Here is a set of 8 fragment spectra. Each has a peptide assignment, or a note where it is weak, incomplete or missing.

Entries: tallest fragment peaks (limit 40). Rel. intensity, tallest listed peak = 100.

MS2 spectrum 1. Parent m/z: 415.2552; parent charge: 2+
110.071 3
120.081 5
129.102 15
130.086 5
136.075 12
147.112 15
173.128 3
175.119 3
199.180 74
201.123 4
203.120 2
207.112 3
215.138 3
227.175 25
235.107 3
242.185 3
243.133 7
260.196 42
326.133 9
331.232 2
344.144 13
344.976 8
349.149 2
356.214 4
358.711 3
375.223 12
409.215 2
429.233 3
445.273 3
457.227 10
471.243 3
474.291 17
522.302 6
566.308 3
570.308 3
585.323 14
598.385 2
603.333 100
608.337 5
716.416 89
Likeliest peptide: ILEVDLK
Conf.: weak, 50%
Other candidates: LLEVDLK, weak, 50%
The I/L forms fit the peaks equally well.
Fragment ions (first sequence): y1-H2O 129.102; y1-NH3 130.086; y1 147.112; a2 199.180; int LE-CO 215.138; b2 227.175; y2-H2O 242.185; int LE 243.133; y2 260.196; int EVD-H2O 326.133; int EVD 344.144; b3 356.214; y6^2 358.711; y3 375.223; int LEVD 457.227; y4 474.291; b5 570.308; y5-H2O 585.323; y5 603.333; y6 716.416

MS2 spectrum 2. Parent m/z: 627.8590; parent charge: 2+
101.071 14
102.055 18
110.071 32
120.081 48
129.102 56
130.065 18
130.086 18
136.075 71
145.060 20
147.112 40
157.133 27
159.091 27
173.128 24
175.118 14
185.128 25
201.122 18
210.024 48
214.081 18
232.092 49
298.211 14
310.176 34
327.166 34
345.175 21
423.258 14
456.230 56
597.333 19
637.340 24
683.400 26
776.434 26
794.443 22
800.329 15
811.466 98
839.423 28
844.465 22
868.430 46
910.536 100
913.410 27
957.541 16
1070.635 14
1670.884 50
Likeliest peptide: SGSLVQFLLYK
Conf.: very strong, 99%
Mods: none
Fragment ions: immonium Q 101.071; immonium F 120.081; y1-H2O 129.102; y1-NH3 130.086; immonium Y 136.075; b2 145.060; y1 147.112; int SL-CO 173.128; int SL 201.122; b3-H2O 214.081; b3 232.092; y2 310.176; b4-H2O 327.166; b4 345.175; y3 423.258; y6-NH3 794.443; y6 811.466; y7 910.536

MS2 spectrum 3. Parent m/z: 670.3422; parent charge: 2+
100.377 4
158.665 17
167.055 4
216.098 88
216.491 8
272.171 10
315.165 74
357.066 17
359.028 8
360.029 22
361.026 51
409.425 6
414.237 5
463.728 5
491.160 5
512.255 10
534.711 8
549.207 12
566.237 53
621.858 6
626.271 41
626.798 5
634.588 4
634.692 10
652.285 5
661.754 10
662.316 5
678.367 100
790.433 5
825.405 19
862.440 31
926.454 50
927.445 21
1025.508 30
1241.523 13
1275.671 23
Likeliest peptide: TNVVTM(ox)PTAHPR
Conf.: very strong, 99%
Mods: oxidation on M6
Fragment ions: b2 216.098; y2 272.171; b3 315.165; b4 414.237; y8^2 463.728; b6 662.316; y6 678.367; y7 825.405; y8 926.454; y9 1025.508

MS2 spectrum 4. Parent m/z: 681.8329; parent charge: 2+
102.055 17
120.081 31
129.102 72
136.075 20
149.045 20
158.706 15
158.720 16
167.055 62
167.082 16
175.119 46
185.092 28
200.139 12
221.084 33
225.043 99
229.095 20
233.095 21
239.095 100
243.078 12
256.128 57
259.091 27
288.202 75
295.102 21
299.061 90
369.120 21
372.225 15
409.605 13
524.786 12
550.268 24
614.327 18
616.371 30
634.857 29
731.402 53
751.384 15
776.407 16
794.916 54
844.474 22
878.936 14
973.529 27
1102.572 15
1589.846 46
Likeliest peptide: EMEELDTLNIR
Conf.: very strong, 99%
Mods: none
Fragment ions: a1 102.055; y1 175.119; a2 233.095; b2-H2O 243.078; y2 288.202; y5 616.371; y6 731.402; y8 973.529; y9 1102.572

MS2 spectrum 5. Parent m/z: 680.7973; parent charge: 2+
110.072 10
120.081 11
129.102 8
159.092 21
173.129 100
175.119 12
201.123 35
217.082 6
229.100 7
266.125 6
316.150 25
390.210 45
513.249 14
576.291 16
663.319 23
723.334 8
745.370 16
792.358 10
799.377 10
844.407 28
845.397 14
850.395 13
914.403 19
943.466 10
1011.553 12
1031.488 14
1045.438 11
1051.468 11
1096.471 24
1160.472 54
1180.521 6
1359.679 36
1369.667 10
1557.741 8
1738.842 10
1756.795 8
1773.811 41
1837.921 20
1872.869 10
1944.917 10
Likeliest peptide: SIDMDNYM(ox)LSR
Conf.: very strong, 99%
Mods: oxidation on M8
Fragment ions: a2 173.129; y1 175.119; b2 201.123; b3 316.150; y6 799.377; y7 914.403; y8 1045.438; y9-CH4SO 1096.471; y9 1160.472

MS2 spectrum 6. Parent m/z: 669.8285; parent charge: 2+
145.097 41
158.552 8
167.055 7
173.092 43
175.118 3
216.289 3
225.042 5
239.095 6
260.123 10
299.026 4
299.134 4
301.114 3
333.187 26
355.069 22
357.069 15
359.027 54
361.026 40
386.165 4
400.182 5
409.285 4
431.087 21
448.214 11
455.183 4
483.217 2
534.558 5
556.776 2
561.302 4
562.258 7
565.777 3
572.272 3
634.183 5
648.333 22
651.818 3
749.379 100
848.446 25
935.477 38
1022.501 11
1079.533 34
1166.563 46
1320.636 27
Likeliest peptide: TASGSSVTSLDGTR
Conf.: very strong, 99%
Mods: none
Fragment ions: a2 145.097; b2 173.092; y1 175.118; b3 260.123; b4-H2O 299.134; y3 333.187; b5-H2O 386.165; y4 448.214; y5 561.302; b7-H2O 572.272; y6 648.333; y7 749.379; y8 848.446; y9 935.477; y10 1022.501; y11 1079.533; y12 1166.563

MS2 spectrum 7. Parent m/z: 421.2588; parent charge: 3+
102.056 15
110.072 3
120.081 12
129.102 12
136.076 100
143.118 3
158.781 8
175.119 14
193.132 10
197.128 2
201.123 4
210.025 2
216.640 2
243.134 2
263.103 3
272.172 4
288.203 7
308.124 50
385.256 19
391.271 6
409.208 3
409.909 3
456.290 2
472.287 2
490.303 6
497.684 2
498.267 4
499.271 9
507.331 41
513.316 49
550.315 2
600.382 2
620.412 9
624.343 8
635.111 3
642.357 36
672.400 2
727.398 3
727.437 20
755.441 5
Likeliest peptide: KAPPLLEGAPLR
Conf.: very strong, 99%
Mods: none
Fragment ions: immonium E 102.056; y1 175.119; y3^2 193.132; int LE 243.134; y2 288.203; y3 385.256; y4 456.290; b5-NH3 490.303; b5 507.331; y5 513.316; b6 620.412; y6-H2O 624.343; y6 642.357; y7 755.441

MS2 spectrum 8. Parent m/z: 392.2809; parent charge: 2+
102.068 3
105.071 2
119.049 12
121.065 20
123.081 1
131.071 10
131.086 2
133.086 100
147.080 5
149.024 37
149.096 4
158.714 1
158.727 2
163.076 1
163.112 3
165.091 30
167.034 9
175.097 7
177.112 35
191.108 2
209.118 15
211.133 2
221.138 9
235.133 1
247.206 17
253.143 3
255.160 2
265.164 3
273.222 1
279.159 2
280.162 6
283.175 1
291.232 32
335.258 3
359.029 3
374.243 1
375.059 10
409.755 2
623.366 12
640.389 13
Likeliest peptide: no confident match

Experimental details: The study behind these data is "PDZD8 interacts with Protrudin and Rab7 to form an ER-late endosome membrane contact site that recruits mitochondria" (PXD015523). The sample material stems from Homo sapiens. The study identifies interaction partners of the ER protein PDZD8 and of Protrudin (ZFYVE27) to characterise an ER–late endosome membrane contact site. Endogenous proteins were immunoprecipitated from crosslinked HCT116 cells with anti-PDZD8 or anti-Protrudin antibodies, or without antibody as control, in three biological replicates each, and analysed by label-free mass spectrometry. Digestion enzyme: trypsin. Data were collected on Q Exactive Plus. These are deconvoluted peaks, so an ion of higher charge, the precursor included, can appear at its 1+ m/z.